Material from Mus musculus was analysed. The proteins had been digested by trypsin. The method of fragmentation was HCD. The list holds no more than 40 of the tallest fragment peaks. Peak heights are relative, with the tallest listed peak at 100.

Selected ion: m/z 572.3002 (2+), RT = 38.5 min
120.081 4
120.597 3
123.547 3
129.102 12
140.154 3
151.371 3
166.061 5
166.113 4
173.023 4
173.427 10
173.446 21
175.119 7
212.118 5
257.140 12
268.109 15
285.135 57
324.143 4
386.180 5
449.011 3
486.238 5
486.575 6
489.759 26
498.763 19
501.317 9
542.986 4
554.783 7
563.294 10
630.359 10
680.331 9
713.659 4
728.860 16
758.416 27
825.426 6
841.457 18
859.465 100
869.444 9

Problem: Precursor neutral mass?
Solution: The value is 1142.586 Da, the product of (m/z − 1.00728) and 2.

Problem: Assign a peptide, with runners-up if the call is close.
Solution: FHTQEQVVR
Match confidence: confident

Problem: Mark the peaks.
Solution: [(859.465, "y7"), (285.135, "b2"), (758.416, "y6"), (489.759, "y8-H2O²⁺"), (498.763, "y8²⁺"), (841.457, "y7-H2O"), (257.140, "a2"), (630.359, "y5"), (563.294, "prec-H2O²⁺"), (501.317, "y4"), (175.119, "y1"), (386.180, "b3"), (120.081, "immonium F")]

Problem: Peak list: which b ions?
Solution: b2 and b3.

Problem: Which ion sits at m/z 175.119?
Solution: At m/z 175.119: y1, corresponding to the last residue (R), charge 1+.

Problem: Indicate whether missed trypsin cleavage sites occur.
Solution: Missed sites: 0.

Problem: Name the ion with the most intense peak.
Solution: m/z 859.465 is identified as y7, representing the last 7 residues (TQEQVVR), charge 1+.